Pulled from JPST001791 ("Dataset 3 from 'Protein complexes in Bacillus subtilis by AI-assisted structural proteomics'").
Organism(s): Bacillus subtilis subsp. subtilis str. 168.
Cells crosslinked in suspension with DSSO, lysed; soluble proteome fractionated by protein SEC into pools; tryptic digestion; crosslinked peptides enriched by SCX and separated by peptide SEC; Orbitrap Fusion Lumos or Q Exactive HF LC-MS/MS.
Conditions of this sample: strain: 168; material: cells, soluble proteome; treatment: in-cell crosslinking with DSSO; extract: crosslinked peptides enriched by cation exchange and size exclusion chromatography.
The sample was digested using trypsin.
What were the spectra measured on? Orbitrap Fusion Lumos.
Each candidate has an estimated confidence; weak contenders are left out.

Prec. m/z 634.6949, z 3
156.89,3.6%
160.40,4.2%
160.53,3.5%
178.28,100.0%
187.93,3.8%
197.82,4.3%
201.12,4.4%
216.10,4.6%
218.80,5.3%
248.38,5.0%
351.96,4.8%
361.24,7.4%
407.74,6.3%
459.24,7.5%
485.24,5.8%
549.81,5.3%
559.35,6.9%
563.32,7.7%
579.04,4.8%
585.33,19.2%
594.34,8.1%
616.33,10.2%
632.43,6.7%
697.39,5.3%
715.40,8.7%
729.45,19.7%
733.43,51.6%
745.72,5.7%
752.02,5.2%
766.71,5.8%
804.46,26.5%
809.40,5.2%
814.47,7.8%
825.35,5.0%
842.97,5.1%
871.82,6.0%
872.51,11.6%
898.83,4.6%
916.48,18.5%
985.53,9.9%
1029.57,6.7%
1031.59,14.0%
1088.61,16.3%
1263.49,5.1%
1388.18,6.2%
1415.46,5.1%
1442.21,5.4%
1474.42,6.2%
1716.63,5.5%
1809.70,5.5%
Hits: {"SQSSIIVVGGGLAGLMATIK": 0.99}
Modifications: none
Share of listed intensity explained: 36%
Bond coverage: 10 of 19
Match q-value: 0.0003
Protein match: Succinate dehydrogenase flavoprotein subunit (sdhA, P08065)
Position in protein: 2-21
Observed mass: 1901.063 Da
Order not fixed by the main ion series: S1-Q2, S3-I6, G14-L15, M16-A17, T18-K20
Annotated peaks: 216.10 = b2, 361.24 = y3, 485.24 = b5-H2O, 563.32 = y5, 594.34 = y13(2+), 616.33 = b6, 697.39 = b7-H2O, 715.40 = b7, 733.43 = y7, 804.46 = y8, 814.47 = b8, 985.53 = b11, 1031.59 = y11, 1088.61 = y12